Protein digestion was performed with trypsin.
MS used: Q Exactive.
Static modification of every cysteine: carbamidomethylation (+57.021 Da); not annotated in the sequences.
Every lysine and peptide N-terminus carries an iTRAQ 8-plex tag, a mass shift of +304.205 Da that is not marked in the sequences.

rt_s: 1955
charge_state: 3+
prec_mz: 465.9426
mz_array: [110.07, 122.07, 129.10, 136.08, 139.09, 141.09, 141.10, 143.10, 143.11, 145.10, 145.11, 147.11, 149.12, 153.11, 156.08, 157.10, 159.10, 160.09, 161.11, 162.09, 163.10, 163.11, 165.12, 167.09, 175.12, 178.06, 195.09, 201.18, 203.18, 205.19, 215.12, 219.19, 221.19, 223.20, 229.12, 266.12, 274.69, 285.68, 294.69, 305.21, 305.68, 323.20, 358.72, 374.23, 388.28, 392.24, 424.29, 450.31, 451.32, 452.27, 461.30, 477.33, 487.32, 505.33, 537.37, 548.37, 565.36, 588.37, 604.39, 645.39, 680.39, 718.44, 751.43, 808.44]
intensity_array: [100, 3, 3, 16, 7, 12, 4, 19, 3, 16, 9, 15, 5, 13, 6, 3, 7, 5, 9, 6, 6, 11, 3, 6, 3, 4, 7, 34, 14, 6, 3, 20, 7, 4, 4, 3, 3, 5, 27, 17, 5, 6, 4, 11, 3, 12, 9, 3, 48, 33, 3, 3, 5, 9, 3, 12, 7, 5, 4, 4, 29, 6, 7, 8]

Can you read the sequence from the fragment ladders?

The precursor ion (m/z 465.9426, charge 3+) has a neutral mass of 1394.806 Da.

From the C-terminus, the y series, with water plus one proton (19.018) as its origin:
y1 451.32: +432.30 = K(+304.21)
y2 588.37: +137.05 = H
y3 645.39: +57.02 = G
Subtracting the last y ion from MH+: 750.42 = a gap that this step does not resolve

Series: b; read from: N-terminus; start: a proton (1.007):
b1 452.27: +451.26 = F with the terminal +304.21
b2 565.36: +113.09 = L/I
b3 680.39: +115.03 = D
b4 751.43: +71.04 = A
b5 808.44: +57.01 = G
The whole peptide (MH+ - H2O) lies 569.36 above the last b ion, matching a gap, perhaps H + K(+304.21)

The peptide that matches is FLDAGHK, with a calculated mass of 1394.813 Da. Caveat: nothing in these steps tells L from I.

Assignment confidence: 99%
Peak annotations:
110.07	Imm-H
167.09	internal GH-CO
195.09	internal GH
229.12	internal LD
266.12	internal AGH
294.69	y2 2+
305.21	tag ion
323.20	y3 2+
358.72	y4 2+
424.29	a1
451.32	y1
452.27	b1
537.37	a2
565.36	b2
588.37	y2
645.39	y3
680.39	b3
751.43	b4
808.44	b5